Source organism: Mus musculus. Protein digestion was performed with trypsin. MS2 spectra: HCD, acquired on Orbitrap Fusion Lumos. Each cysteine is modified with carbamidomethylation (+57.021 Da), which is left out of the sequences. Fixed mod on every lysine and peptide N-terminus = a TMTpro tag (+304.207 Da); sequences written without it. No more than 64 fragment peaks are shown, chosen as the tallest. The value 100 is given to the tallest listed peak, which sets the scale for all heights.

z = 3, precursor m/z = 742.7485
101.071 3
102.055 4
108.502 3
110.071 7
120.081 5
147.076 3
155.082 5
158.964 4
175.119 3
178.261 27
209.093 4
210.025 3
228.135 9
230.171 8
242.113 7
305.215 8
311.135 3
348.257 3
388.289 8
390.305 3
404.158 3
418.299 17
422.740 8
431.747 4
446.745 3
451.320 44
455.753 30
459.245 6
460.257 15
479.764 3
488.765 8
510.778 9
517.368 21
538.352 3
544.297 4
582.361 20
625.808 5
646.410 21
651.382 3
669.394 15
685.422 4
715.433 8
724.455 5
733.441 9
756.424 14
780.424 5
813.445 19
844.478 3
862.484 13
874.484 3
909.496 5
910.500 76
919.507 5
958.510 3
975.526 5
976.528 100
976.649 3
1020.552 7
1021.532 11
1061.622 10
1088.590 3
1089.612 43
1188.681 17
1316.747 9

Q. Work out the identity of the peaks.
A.
101.071: immonium Q
102.055: immonium E
155.082: internal-PG
228.135: internal-VQ
242.113: internal-PGS
305.215: cleaved tag
390.305: a(1)
418.299: b(1)
446.745: y(6)-18(2+)
451.320: y(1)
455.753: y(6)(2+)
510.778: y(7)-18(2+)
517.368: b(2)
582.361: y(2)
646.410: b(3)
651.382: y(3)-18
669.394: y(3)
715.433: b(4)-18
733.441: b(4)
756.424: y(4)
813.445: y(5)
844.478: b(5)-18
862.484: b(5)
910.500: y(6)
919.507: b(6)
958.510: b(7)-18
976.528: b(7)
1020.552: y(7)-18
1021.532: y(7)-17
1061.622: a(8)
1089.612: b(8)
1188.681: b(9)
1316.747: b(10)

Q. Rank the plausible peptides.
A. LVESEGGLVQPGSSMK (very strong)

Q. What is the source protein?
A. Immunoglobulin heavy variable 5-16 (Ighv5-16, A0A0B4J1P4), residues 23 to 38.

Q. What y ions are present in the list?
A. y1, y2, y3, y4, y5 and y6.